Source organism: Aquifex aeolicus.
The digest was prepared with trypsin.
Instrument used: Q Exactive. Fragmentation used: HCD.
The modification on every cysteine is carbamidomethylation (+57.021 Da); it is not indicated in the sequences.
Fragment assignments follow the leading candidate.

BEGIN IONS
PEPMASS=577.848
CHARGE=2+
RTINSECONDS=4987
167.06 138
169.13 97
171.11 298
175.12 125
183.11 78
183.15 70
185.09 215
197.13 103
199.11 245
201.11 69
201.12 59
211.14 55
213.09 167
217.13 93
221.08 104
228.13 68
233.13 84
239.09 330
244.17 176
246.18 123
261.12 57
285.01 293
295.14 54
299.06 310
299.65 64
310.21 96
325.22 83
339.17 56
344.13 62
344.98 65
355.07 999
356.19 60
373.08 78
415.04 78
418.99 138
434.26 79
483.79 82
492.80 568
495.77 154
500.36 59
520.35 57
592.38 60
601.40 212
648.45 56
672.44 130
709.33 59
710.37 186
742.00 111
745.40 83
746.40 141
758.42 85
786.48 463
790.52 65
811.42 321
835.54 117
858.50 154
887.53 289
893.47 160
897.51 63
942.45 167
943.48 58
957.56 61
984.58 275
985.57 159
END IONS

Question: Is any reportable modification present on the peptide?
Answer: No modifications to list.

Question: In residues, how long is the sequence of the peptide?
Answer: Number of residues: 11.

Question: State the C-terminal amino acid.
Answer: R, arginine.

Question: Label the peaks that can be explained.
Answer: 175.12: y1 +R, 500.36: y4 +VLL, 601.40: y5 +T, 672.44: y6 +A, 786.48: y7 +N, 887.53: y8 +T, 984.58: y9 +P, 492.80: y9++, 171.11: b2 +VA, 483.79: y9-H2O++

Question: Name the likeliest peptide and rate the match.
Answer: VAPTNATVLLR - 99%

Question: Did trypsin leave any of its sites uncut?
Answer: None present.

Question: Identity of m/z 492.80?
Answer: The peak at m/z 492.80 is y9++: the last 9 residues (PTNATVLLR), charge 2+.

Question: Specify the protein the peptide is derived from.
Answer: Transcriptional regulator (NifA family) (nifA, O66591), residues 212 to 222.